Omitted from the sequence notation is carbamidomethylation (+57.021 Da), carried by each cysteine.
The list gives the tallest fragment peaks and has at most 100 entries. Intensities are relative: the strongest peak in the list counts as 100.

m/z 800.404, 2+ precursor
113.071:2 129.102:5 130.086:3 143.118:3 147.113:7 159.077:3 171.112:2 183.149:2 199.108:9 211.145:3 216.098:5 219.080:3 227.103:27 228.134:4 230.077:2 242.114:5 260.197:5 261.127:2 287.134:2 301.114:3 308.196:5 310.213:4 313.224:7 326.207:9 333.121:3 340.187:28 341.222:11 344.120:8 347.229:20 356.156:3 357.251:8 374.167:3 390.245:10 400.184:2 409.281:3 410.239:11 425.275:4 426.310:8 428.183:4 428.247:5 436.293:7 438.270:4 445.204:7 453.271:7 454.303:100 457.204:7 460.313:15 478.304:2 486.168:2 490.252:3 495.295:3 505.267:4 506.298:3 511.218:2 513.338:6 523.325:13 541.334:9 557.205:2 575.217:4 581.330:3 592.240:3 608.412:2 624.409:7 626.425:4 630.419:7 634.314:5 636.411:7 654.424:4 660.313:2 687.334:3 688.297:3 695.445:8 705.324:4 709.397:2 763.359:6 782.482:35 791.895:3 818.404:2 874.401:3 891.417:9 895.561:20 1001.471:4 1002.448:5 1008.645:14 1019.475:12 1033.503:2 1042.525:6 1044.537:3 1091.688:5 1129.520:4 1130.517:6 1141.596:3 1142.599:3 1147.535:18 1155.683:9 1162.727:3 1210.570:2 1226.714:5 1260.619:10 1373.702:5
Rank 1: PELLQQQEEDRSK
Certainty: 99%
Calculated monoisotopic mass: 1598.7900 Da
Matched intensity: 27%
Bond coverage: 9 of 12
Protein's organism: Homo sapiens
Observed mass: 1598.793 Da
Residues the ladder does not order: P1-E2, E9-D10, R11-S12
Ion assignments: 147.113: y1; 390.245: y3; 634.314: y5; 763.359: y6; 891.417: y7; 1019.475: y8; 1147.535: y9; 1260.619: y10; 1373.702: y11; 227.103: b2; 340.187: b3; 453.271: b4; 581.330: b5; 1210.570: b10; 129.102: y1-H2O; 130.086: y1-NH3; 1001.471: y8-H2O; 1002.448: y8-NH3; 1129.520: y9-H2O; 1130.517: y9-NH3; 199.108: a2; 425.275: a4; 791.895: parent-NH3++
Apparently also in the isolation window: ASTNAM[+15.9949]LISAGLPPLK/2 at m/z 800.44, with 159.077: b2; 260.197: y2; 357.251: y3; 374.167: b4; 445.204: b5; 454.303: y4; 592.240: b6; 624.409: y6; 695.445: y7; 705.324: b7; 782.482: y8; 818.404: b8; 895.561: y9; 1008.645: y10; 1033.503: b11; 1155.683: y11; 1226.714: y12

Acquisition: The sample was obtained from Homo sapiens. The sample: strain: HEK293T; material: cells; method: Q Exactive, data-dependent MS/MS. Fragmentation technique: HCD.